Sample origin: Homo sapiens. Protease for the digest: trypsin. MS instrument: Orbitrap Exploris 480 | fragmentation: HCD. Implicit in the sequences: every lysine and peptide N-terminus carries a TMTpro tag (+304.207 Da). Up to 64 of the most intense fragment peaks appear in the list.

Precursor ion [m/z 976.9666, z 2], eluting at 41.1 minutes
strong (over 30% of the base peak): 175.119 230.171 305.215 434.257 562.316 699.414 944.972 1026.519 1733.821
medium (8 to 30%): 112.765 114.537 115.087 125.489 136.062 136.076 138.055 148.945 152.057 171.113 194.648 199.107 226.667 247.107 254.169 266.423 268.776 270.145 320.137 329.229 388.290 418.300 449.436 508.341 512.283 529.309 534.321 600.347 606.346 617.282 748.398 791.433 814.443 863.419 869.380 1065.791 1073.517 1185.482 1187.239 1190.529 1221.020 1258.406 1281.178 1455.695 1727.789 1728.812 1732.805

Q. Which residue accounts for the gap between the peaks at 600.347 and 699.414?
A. Here the gap is 99.067, a match for valine (V) with its residue mass of 99.068.

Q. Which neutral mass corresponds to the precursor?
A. A neutral mass of 1951.919 Da follows from (m/z − 1.00728) × 2.

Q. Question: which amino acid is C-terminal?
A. Arginine, written R.

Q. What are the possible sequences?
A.
1. EGAWDM[Oxidation]EDVAPTGVR [very high, 99%]

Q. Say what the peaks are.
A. 175.119 -> y1+ | 270.145 -> int. APT | 305.215 -> tag ion | 434.257 -> b1+ | 512.283 -> y5-NH3+ | 529.309 -> y5+ | 534.321 -> a3+ | 562.316 -> b3+ | 600.347 -> y6+ | 699.414 -> y7+ | 748.398 -> b4+ | 814.443 -> y8+ | 863.419 -> b5+ | 944.972 -> precursor-CH4SO++ | 1026.519 -> y10-CH4SO+ | 1190.529 -> b8-CH4SO+ | 1455.695 -> y14-CH4SO+

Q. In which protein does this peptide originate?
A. PHD and RING finger domain-containing protein 1 (PHRF1, Q9P1Y6), residues 1433 to 1447.

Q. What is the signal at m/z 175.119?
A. The m/z 175.119 peak is y1+, meaning the last residue (R), charge 1+.